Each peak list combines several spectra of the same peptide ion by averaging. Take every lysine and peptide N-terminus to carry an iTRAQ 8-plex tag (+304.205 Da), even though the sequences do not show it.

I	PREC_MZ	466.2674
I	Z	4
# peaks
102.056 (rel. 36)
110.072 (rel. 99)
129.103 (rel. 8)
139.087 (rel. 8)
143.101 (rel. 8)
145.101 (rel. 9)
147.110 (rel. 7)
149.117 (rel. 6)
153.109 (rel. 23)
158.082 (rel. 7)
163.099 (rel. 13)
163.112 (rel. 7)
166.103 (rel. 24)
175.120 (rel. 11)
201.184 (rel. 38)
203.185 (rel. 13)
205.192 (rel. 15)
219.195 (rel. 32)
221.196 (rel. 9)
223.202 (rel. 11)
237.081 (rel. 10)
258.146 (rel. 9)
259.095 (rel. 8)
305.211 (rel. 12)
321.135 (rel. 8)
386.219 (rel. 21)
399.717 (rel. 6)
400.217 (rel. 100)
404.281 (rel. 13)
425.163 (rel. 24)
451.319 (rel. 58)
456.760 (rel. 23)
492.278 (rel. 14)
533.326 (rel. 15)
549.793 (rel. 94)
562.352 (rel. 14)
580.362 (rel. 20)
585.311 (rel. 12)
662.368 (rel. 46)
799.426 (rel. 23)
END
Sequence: VEEHIADALEK
Probability: 0.99
Mods: only the fixed ones
Taxon: Escherichia coli
Fragment matches: Imm-E at 102.056 | Imm-H at 110.072 | int. EE at 259.095 | whole tag at 305.211 | b4²⁺ at 400.217 | b1 at 404.281 | y1 at 451.319 | b5²⁺ at 456.760 | b6²⁺ at 492.278 | b2 at 533.326 | b7²⁺ at 549.793 | y2-H2O at 562.352 | y2 at 580.362 | b8²⁺ at 585.311 | b3 at 662.368 | b4 at 799.426

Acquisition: The analysed material came from Escherichia coli. Acquired with HCD fragmentation.